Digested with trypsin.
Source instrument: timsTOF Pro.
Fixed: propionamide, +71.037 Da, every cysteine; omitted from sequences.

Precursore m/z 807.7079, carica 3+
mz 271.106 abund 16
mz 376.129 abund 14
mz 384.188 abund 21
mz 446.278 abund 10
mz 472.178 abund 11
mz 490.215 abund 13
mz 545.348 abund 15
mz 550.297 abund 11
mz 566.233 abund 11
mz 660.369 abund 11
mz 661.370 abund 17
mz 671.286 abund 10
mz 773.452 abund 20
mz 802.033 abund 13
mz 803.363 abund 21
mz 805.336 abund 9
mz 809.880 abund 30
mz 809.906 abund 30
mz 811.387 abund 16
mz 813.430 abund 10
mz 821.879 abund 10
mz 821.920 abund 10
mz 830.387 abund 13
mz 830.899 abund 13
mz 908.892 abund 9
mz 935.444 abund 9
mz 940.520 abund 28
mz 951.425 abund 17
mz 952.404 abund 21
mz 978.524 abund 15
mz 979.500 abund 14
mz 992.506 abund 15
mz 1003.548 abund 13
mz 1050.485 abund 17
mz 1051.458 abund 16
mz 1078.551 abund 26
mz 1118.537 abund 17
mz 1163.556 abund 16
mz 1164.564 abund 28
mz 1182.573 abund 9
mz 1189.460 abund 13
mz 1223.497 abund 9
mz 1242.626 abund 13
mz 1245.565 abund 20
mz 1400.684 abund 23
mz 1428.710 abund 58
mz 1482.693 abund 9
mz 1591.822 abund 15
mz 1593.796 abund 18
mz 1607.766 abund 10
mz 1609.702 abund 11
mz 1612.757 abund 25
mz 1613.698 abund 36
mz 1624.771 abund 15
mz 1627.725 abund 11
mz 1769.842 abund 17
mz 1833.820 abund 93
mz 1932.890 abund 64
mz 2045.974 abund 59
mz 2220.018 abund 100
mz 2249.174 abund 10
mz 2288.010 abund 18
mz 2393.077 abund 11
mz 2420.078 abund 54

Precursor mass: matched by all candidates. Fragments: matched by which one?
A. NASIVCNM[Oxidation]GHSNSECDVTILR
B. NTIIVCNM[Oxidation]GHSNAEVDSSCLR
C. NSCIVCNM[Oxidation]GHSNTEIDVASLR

Candidate C: NSCIVCNM[Oxidation]GHSNTEIDVASLR.

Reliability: 99%
Ions assigned: 2220.018 = y19, 1833.820 = y16, 1932.890 = y17, 2045.974 = y18, 773.452 = y7, 545.348 = y5, 376.129 = b3, 830.387 = y15^2, 802.033 = prec-NH3^3, 1003.548 = y9, 550.297 = y10-H2O^2, 660.369 = y6, 821.879 = y15-NH3^2, 446.278 = y4, 908.892 = y16-NH3^2